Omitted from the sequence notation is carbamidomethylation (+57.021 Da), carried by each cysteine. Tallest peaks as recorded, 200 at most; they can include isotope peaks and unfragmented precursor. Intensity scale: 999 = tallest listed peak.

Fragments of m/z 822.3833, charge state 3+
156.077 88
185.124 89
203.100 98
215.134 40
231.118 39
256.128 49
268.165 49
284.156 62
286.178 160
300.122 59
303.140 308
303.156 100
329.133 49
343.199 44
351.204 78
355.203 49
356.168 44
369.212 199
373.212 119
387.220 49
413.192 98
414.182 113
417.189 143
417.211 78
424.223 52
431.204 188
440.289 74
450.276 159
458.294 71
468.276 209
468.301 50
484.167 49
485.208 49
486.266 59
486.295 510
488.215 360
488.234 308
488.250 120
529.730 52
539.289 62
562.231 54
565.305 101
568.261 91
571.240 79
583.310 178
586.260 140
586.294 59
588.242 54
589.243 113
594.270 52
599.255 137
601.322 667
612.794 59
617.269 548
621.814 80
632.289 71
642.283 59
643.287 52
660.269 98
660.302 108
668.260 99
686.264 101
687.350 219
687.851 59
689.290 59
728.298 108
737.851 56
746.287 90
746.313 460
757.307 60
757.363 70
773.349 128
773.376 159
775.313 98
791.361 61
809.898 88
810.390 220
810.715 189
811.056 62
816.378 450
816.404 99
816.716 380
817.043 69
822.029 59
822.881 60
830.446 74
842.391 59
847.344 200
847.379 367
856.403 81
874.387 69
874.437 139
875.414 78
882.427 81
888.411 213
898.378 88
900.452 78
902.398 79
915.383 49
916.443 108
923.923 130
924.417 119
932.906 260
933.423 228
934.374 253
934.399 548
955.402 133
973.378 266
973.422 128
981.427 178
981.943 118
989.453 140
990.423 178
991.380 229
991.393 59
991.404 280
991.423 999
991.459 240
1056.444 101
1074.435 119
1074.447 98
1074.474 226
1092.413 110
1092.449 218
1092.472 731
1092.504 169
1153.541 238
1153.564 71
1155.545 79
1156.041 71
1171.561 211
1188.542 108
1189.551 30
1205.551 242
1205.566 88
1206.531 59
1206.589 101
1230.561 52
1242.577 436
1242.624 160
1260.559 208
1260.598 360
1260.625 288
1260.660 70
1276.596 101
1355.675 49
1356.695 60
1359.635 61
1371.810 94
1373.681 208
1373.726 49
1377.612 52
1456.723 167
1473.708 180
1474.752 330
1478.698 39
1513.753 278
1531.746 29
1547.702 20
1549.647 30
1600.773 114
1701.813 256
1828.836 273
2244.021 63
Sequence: IATTVDPN[Deamidated]SSTTALTGSTEEGQFH
Probability: 95%
Other candidates: none
Molecular formula: C103H161N27O43; Mass error: +1.6 ppm; Explained intensity: 50%; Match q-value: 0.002
Matched peaks: 601.32 is b6, 617.27 is y5, 934.40 is y8, 486.30 is b5, 746.31 is y6, 816.38 is prec-H2O³⁺, 1242.58 is b13-H2O, 816.72 is prec-H2O³⁺+i, 1260.60 is b13, 1474.75 is b15, 303.14 is y2, 488.23 is y4, 991.40 is y9, 1513.75 is b16-H2O, 932.91 is y18²⁺, 1701.81 is b18-H2O, 1205.55 is y11, 933.42 is y18²⁺+i, 1092.45 is y10, 1171.56 is b12-H2O, 468.28 is b5-H2O, 1373.68 is b14, 847.34 is y7, 369.21 is b4-H2O, 431.20 is y3, 583.31 is b6-H2O, 981.43 is y19-H2O²⁺, 990.42 is y19²⁺, 1456.72 is b15-H2O, 286.18 is b3, 599.26 is y5-H2O, 923.92 is y18-H2O²⁺, 973.42 is y9-H2O, 373.21 is int. ATTV, 924.42 is y18-H2O²⁺+i, 981.94 is y19-NH3²⁺, 1600.77 is b17-H2O, 589.24 is int. PN[Deamidated]SSTT, 414.18 is y3-NH3, 1188.54 is y11-NH3, 728.30 is y6-H2O, 1276.60 is y12, 203.10 is int. TT, 413.19 is y3-H2O, 1074.45 is y10-H2O, 185.12 is b2, 156.08 is y1, 882.43 is b9-H2O, 875.41 is y17-H2O²⁺, 900.45 is b9, 458.29 is a5, 817.04 is prec-H2O³⁺+2i, 1359.64 is y13-H2O, 1356.70 is b14-NH3, 300.12 is y5-H2O²⁺, 1377.61 is y13, 594.27 is y11-H2O²⁺, 268.17 is b3-H2O, 387.22 is b4, 1355.68 is b14-H2O, 343.20 is int. ALTG, 1478.70 is y14, 1189.55 is y11-NH3+i, 1531.75 is b16, 1547.70 is y15-H2O

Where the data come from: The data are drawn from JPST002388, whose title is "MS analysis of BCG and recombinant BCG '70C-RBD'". The sample: organism: Mycobacterium bovis BCG; medium: Sauton medium; extract: SDS-PAGE gel band, in-gel trypsin digest. The digest was prepared with trypsin. For these measurements the instrument was TripleTOF 5600.